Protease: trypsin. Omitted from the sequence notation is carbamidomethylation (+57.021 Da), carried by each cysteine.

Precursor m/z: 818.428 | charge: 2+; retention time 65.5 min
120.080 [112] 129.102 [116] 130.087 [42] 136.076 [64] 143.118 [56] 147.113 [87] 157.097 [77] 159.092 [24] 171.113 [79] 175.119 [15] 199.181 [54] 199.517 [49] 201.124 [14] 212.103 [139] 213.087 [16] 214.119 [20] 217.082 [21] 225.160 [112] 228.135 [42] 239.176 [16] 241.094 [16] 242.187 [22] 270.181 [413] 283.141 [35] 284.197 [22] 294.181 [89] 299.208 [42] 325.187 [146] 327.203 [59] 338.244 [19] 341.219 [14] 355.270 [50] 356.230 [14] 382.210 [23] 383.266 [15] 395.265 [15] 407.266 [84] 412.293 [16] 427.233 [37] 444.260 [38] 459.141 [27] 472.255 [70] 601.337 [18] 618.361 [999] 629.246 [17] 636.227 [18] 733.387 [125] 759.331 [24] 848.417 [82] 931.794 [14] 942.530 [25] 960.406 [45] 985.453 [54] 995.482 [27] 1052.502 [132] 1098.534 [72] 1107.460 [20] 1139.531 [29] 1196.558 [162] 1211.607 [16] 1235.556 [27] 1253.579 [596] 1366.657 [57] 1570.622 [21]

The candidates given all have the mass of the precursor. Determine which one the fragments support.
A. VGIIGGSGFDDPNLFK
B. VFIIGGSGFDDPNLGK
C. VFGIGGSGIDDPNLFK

Candidate A. Looking at matched b and y ions, we get 15 for A, 1 for B and 6 for C.

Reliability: highly likely, 90%
Peak assignments: 120.08: imm(F), 129.10: a2, 130.09: y1-NH3, 143.12: int. GI-CO, 147.11: y1, 157.10: b2, 171.11: int. GI, 212.10: int. PN, 213.09: int. DP, 228.14: int. NL, 242.19: a3, 270.18: b3, 284.20: int. GII, 294.18: y2, 325.19: int. PNL, 341.22: int. GIIG, 355.27: a4, 383.27: b4, 407.27: y3, 472.26: int. PNLF, 601.34: y5-NH3, 618.36: y5, 733.39: y6, 848.42: y7, 995.48: y8, 1052.50: y9, 1139.53: y10, 1196.56: y11, 1253.58: y12, 1366.66: y13